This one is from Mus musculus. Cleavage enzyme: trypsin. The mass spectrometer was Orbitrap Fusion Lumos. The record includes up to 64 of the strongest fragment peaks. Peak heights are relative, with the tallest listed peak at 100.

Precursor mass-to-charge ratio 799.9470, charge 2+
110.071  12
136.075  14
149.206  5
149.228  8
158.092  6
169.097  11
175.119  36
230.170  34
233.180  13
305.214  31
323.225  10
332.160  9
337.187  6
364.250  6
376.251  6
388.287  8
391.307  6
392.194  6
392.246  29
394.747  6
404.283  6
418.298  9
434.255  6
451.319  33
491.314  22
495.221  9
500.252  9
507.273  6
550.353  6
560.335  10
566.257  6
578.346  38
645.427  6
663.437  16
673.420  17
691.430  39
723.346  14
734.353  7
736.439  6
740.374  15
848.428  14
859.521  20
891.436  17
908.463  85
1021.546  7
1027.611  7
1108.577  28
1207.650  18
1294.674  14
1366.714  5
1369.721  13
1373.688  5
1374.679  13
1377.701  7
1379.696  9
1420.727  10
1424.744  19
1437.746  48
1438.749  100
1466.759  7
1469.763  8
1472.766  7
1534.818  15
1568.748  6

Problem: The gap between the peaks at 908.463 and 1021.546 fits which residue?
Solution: Here the gap is 113.083, a match for leucine or isoleucine (L/I) with its residue mass of 113.084.

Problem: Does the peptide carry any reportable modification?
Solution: Yes. Modification(s): a TMTpro tag on the N-terminus.

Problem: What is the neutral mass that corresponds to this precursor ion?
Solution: 1597.879 Da; that is (m/z − 1.00728) times 2.

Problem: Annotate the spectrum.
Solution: 175.119 = y1 +R, 740.374 = y6, 908.463 = y8 +PA, 1021.546 = y9 +I, 1108.577 = y10 +S, 1207.650 = y11 +V, 392.246 = b1 +[TMTpro]-S, 491.314 = b2 +V, 578.346 = b3 +S, 691.430 = b4 +I, 859.521 = b6 +PA, 1027.611 = b8 +PA, 158.092 = y1-17, 392.194 = y3-17, 723.346 = y6-17, 891.436 = y8-17, 560.335 = b3-18, 673.420 = b4-18, 364.250 = a1, 550.353 = a3, 663.437 = a4, 169.097 = internal PA, 332.160 = internal PAY, 337.187 = internal PAPA, 495.221 = internal PAYY, 500.252 = internal PAPAY, 566.257 = internal PAYYA, 136.075 = immonium Y, 305.214 = whole tag

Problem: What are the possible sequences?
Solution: [TMTpro]-SVSIPAPAYYAR
Conf.: 0.99

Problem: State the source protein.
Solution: Protein argonaute-4 (Ago4, Q8CJF8), residues 798 to 809 (other genes whose proteins hold it: 1).